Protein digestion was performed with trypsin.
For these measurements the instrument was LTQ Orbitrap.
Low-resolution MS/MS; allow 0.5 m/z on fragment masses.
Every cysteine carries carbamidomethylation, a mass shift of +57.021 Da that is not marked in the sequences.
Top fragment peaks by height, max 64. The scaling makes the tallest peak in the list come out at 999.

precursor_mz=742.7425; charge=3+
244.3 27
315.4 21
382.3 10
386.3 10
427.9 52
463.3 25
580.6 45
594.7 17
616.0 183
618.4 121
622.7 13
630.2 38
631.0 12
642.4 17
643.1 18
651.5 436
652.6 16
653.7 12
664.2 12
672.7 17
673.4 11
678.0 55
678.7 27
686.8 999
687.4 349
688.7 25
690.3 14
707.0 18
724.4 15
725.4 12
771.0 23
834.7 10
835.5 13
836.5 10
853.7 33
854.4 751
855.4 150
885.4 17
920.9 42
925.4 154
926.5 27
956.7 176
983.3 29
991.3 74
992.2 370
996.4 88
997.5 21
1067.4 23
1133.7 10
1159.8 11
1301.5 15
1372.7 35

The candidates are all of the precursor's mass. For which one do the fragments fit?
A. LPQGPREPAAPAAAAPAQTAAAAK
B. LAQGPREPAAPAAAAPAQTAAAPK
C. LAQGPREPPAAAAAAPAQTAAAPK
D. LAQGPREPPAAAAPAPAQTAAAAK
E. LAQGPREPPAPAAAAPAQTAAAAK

B, peptide LAQGPREPAAPAAAAPAQTAAAPK.

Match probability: 99%
Ions assigned: y2 at 244.3; y3 at 315.4; y9 at 854.4; y9++ at 427.9; y10 at 925.4; y10++ at 463.3; y11 at 996.4; y12 at 1067.4; y14++ at 618.4; b10 at 991.3; b12++ at 580.6; b13++ at 616.0; b14++ at 651.5; b15 at 1372.7; b15++ at 686.8; b17++ at 771.0; b20++ at 920.9; b21++ at 956.7; b22++ at 992.2; b15-H2O++ at 678.0; y9 M+1 at 855.4; y10 M+1 at 926.5; y11 M+1 at 997.5